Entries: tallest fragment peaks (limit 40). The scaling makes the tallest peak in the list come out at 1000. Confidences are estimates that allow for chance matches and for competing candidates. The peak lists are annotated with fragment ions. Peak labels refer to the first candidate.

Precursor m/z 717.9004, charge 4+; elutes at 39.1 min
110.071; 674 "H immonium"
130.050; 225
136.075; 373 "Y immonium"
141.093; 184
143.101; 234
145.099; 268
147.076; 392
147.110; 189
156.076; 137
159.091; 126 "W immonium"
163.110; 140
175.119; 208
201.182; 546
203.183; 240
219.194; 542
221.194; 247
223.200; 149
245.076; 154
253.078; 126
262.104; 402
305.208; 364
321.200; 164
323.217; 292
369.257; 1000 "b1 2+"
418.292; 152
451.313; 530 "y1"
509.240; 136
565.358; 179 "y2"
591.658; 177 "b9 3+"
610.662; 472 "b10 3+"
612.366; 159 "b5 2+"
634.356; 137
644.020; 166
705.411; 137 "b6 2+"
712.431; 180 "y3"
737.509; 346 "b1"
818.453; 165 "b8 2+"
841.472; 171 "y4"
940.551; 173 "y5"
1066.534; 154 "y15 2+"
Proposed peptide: (+304.21)-K(+304.21)PPEYWPEHGVVEFNK(+304.21) (prob. 0.99)
Molecular formula: C114[13C]21H202N31[15N]3O34
Error: -0.5 ppm
Share of listed intensity explained: 46%
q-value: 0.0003
Protein match: Putative multidrug resistance-associated protein 1 isoform X7 (C7M84_008472, A0A423T9F7)
Location: 115-130
Precursor neutral mass: 2867.572 Da
Residues the ladder does not order: P2-Y5, P7-E8

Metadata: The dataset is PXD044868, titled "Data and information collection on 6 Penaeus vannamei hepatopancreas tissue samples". The sample material stems from Penaeus vannamei. Recorded for this sample: material: hepatopancreas; treatment: white spot syndrome virus infection; time: 12 h post infection. Proteins were subjected to digestion with trypsin. Source instrument: Q Exactive HF.